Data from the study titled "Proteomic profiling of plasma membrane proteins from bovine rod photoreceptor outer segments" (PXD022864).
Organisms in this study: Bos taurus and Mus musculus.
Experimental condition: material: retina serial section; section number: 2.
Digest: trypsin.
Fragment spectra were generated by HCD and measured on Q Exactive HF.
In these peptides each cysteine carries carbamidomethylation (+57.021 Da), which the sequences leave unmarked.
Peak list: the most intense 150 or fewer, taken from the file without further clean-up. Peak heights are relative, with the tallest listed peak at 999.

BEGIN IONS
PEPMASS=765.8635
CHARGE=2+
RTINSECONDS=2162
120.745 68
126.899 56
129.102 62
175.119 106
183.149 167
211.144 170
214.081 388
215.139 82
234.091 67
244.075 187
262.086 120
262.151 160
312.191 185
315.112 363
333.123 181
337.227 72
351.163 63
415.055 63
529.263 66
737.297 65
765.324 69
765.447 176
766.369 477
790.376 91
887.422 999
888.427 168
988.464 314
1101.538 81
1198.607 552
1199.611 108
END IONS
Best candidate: CTAPLTPSSSPEQR, high, 99%
PTMs: only the fixed ones
Molecular formula: C62H103N19O24S
Mass error: -1.3 ppm
Matched intensity: 69%
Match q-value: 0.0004
Protein match: Serine/threonine-protein phosphatase 6 regulatory subunit 3 (Ppp6r3, Q922D4)
Position in protein: 815-828
Protein's organism: Mus musculus
Measured neutral mass: 1529.712 Da
Order not shown by the fragments: C1-T2, S8-Q13
Peak assignments:
| m/z | ion |
|---|---|
| 175.12 | y1 |
| 790.38 | y7 |
| 887.42 | y8 |
| 988.46 | y9 |
| 1101.54 | y10 |
| 1198.61 | y11 |
| 262.09 | b2 |
| 333.12 | b3 |
| 244.08 | b2-H2O |
| 315.11 | b3-H2O |
| 234.09 | a2 |
| 183.15 | internal-PL-CO |
| 211.14 | internal-PL |
| 215.14 | internal-LT |
| 312.19 | internal-PLT |
| 888.43 | y8+i |
| 1199.61 | y11+i |